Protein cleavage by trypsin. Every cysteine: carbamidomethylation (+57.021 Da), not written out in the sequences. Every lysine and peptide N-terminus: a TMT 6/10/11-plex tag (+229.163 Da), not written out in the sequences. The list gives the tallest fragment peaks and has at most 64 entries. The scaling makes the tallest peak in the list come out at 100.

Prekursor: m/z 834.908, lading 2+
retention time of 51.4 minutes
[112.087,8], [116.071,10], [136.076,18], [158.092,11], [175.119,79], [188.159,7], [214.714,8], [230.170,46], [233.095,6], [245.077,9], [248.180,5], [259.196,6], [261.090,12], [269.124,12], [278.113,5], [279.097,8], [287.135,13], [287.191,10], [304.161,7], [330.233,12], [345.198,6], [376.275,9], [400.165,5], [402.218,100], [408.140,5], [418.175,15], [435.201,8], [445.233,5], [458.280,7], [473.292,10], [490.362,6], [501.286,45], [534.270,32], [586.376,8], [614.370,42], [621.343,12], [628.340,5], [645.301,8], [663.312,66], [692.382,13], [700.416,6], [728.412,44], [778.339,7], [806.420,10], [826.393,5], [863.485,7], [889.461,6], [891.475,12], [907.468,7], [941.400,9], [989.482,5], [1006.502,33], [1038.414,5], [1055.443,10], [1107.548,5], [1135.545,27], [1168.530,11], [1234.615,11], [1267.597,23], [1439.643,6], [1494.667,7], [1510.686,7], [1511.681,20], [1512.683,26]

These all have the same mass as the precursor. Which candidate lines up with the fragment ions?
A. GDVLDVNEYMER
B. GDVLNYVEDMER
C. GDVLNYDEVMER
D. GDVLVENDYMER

It is C, GDVLNYDEVMER.

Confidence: 99%
Fragment matches: 112.09 -> imm. R-NH3 | 136.08 -> imm. Y | 158.09 -> y1-NH3+ | 175.12 -> y1+ | 230.17 -> tag ion | 233.10 -> internal ME-CO | 245.08 -> internal DE | 259.20 -> a1+ | 261.09 -> internal ME | 278.11 -> internal NY | 279.10 -> internal YD | 287.14 -> y2-NH3+ | 287.19 -> b1+ | 304.16 -> y2+ | 402.22 -> b2+ | 408.14 -> internal YDE | 418.18 -> y3-NH3+ | 435.20 -> y3+ | 473.29 -> a3+ | 501.29 -> b3+ | 534.27 -> y4+ | 586.38 -> a4+ | 614.37 -> b4+ | 645.30 -> y5-H2O+ | 663.31 -> y5+ | 700.42 -> a5+ | 728.41 -> b5+ | 778.34 -> y6+ | 826.39 -> precursor-NH3++ | 863.49 -> a6+ | 891.48 -> b6+ | 941.40 -> y7+ | 989.48 -> b7-NH3+ | 1006.50 -> b7+ | 1038.41 -> y8-NH3+ | 1055.44 -> y8+ | 1107.55 -> a8+ | 1135.55 -> b8+ | 1168.53 -> y9+ | 1234.62 -> b9+ | 1267.60 -> y10+